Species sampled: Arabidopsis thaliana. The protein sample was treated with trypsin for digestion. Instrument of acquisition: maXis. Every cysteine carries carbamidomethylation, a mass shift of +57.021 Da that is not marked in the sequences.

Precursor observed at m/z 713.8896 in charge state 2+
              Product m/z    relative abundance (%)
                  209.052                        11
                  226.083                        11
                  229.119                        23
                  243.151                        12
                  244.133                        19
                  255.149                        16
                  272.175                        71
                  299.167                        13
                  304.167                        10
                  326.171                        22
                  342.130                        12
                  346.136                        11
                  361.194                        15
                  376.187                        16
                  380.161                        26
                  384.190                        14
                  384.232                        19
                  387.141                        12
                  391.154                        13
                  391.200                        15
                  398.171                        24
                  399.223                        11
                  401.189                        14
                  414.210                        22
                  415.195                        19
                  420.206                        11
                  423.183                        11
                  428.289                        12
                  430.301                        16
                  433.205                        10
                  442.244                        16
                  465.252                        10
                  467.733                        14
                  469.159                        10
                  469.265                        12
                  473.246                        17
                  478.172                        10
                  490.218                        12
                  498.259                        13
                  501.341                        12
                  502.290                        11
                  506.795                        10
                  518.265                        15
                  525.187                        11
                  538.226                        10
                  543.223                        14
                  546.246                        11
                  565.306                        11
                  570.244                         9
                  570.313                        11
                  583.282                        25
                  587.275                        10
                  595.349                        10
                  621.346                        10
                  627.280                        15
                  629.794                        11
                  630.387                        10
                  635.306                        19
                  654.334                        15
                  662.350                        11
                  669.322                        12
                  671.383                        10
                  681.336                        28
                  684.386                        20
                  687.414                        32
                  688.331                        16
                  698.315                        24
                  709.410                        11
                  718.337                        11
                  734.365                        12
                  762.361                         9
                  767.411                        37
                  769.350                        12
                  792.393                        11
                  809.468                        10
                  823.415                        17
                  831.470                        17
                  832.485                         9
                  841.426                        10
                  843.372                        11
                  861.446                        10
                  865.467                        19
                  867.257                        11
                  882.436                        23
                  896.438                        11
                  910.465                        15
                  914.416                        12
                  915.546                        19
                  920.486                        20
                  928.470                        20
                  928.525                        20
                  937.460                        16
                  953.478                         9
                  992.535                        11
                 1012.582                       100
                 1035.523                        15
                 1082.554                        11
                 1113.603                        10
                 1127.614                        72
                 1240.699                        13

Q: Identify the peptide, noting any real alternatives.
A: WIDPEVWAALVK
P(correct): 99%
Not ruled out: none found

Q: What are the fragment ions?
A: a2 = 272.175, internal-IDP = 326.171, internal-DPE = 342.130, b3 = 415.195, y4 = 430.301, internal-WAAL = 442.244, y5 = 501.341, y9++ = 506.795, y6 = 687.414, y8 = 915.546, y9 = 1012.582, y10 = 1127.614, y11 = 1240.699

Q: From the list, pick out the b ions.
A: b3.

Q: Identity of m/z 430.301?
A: m/z: 430.301 | Ion: y4 | Description: the last 4 residues (ALVK), charge 1+